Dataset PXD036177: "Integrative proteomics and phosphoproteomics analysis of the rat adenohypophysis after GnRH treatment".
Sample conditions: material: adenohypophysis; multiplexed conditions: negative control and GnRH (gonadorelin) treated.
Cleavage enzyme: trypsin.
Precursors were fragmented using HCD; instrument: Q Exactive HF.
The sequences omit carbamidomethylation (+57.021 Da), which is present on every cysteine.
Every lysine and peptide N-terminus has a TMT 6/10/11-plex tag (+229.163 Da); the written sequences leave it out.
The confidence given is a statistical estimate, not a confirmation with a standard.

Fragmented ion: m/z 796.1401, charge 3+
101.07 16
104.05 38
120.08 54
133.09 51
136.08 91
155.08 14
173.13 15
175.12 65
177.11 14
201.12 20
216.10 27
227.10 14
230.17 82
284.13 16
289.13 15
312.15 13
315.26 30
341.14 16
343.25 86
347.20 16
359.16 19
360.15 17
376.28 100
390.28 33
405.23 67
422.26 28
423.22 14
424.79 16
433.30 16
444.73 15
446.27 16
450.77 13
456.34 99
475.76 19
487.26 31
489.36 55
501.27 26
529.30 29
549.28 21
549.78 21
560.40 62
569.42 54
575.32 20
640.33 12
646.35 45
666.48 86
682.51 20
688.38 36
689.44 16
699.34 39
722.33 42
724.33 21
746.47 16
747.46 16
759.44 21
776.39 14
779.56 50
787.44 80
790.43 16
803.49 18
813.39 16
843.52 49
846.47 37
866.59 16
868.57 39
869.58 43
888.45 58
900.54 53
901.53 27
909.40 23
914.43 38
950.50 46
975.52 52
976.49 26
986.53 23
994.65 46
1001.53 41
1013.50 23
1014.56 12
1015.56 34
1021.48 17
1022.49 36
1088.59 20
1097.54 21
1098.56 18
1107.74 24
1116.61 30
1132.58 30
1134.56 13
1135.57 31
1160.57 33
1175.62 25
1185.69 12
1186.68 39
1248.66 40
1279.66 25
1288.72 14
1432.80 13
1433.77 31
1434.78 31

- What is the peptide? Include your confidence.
  LLPILSQIYTDGPGEALK
Confidence: very strong

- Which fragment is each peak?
  101.07: imm Q
136.08: imm Y
230.17: intact tag
284.13: internal PGE
315.26: a1
341.14: internal GPGE
343.25: b1
376.28: y1
422.26: y6(2+)
450.77: y7(2+)
456.34: b2
489.36: y2
560.40: y3
640.33: y10(2+)
666.48: b4
688.38: y11-NH3(2+)
689.44: y4
746.47: y5
779.56: b5
843.52: y6
866.59: b6
900.54: y7
994.65: b7
1015.56: y8
1107.74: b8
1116.61: y9
1279.66: y10

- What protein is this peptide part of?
  RNA helicase (Ddx3y, A0A8I6A7A4), residues 228 to 245; it is shared, with other genes numbering 1.